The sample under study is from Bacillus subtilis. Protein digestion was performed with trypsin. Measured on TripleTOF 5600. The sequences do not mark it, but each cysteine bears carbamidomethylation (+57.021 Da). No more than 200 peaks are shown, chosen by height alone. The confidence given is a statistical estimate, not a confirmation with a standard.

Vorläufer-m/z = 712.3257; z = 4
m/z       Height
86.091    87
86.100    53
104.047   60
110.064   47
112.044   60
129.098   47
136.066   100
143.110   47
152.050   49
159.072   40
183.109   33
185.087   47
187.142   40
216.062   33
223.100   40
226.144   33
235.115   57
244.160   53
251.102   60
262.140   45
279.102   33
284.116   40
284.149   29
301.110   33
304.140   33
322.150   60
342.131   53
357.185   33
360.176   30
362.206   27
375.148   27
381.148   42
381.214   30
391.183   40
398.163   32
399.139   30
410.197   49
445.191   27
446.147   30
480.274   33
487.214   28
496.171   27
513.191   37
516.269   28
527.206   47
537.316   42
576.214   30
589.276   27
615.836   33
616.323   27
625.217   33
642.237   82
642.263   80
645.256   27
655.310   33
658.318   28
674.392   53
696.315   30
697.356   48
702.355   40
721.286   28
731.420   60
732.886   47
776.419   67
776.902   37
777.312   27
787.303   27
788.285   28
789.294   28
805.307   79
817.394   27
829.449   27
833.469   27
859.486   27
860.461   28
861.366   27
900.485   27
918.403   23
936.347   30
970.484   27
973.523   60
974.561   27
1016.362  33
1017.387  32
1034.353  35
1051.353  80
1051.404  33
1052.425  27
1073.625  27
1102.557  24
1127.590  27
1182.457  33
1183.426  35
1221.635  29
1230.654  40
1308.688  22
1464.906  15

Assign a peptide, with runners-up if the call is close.
DPEGNEYMDMLSAYSAVNQGHRHPK [99%]

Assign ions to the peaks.
b6 642.237
b9 1051.353
b7 805.307
y6 731.420
y8 973.523
b3 342.131
y5 674.392
y12^2 697.356
y13^2 732.886
b4-18 381.148
y4 537.316
y11 1230.654
b5 513.191
b9-17 1034.353
b6-17 625.217
y11^2 615.836
b8 936.347
b7-17 788.285
b7-17 13C 789.294
b7-18 787.303
b5-17 496.171
a7 777.312
y7 859.486

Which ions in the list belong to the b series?
b3, b5, b6, b7, b8 and b9.

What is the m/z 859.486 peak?
m/z 859.486 corresponds to y7, i.e. the last 7 residues (QGHRHPK), charge 1+.